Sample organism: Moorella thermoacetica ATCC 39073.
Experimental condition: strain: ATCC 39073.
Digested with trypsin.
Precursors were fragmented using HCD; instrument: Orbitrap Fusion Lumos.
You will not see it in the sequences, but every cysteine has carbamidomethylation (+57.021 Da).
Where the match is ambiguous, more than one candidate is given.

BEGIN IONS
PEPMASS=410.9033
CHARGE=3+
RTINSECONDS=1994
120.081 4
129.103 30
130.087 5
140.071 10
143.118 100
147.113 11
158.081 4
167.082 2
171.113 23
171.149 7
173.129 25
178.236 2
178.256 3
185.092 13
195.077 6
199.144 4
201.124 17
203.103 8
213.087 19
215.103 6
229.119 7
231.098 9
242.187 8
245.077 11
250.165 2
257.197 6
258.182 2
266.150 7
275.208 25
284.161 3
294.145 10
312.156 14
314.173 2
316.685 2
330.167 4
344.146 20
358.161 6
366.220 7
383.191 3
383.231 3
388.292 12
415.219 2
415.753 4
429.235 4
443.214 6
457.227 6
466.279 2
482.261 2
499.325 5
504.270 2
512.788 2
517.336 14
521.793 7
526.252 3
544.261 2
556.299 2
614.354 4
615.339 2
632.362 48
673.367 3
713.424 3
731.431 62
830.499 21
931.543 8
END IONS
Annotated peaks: y1-H2O = 129.103 | y1-NH3 = 130.087 | a2 = 143.118 | y1 = 147.113 | b2 = 171.113 | internal VV-CO = 171.149 | internal TV-CO = 173.129 | internal VV = 199.144 | internal TV = 201.124 | internal ET-CO = 203.103 | internal ET-H2O = 213.087 | internal VD = 215.103 | internal VE = 229.119 | internal ET = 231.098 | internal IK = 242.187 | internal DE = 245.077 | y4-H2O++ = 250.165 | y2-H2O = 257.197 | y2-NH3 = 258.182 | y2 = 275.208 | internal VET-H2O = 312.156 | internal VVD = 314.173 | y5++ = 316.685 | internal VET = 330.167 | internal VDE = 344.146 | internal DEI = 358.161 | y6++ = 366.220 | b4-H2O = 383.191 | y3 = 388.292 | internal TVVD = 415.219 | y7++ = 415.753 | internal VETV = 429.235 | internal VVDE = 443.214 | internal VDEI = 457.227 | y8++ = 466.279 | b5-H2O = 482.261 | y4-H2O = 499.325 | y4 = 517.336 | y9-H2O++ = 521.793 | y5-H2O = 614.354 | y5-NH3 = 615.339 | y5 = 632.362 | y6-H2O = 713.424 | y6 = 731.431 | y7 = 830.499 | y8 = 931.543
ID: AVETVVDEIKK
ID confidence: high
Lower-ranked matches: n/a
Elemental formula: C54H95N13O19; Error: +1.1 ppm; Matched intensity: 88%; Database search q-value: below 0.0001; Neutral mass: 1229.688 Da; Order not fixed by the main ion series: A1-V2